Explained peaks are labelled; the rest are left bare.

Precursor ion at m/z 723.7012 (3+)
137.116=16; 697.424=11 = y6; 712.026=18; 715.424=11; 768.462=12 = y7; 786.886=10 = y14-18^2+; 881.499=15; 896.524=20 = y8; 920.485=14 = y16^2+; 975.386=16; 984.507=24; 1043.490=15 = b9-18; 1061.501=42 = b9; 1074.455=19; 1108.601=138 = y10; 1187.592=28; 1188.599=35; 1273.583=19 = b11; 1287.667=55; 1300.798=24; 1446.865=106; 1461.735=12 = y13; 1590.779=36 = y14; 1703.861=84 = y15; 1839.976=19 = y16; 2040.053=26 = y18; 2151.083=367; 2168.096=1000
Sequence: EAEK[+8.0142]LESEHPDQAQAILSR[+10.0083] - 99%
Elemental formula: C78[13C]12H147N21[15N]6O34
Error: -0.5 ppm
Bonds covered: 9 of 18
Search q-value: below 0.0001
Order not shown by the fragments: A2-E3, S7-H9, P10-D11, Q14-R19

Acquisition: Sample: Homo sapiens. Experimental condition: strain: Jurkat T cells with heavy-labelled Raji B cells; material: PD-1-OST affinity-purified complexes from cell lysate; extract: Strep-Tactin affinity purification. Proteolysis: trypsin. Data acquired on Orbitrap Fusion Lumos. Note that fragments of known charge are reported as if singly charged.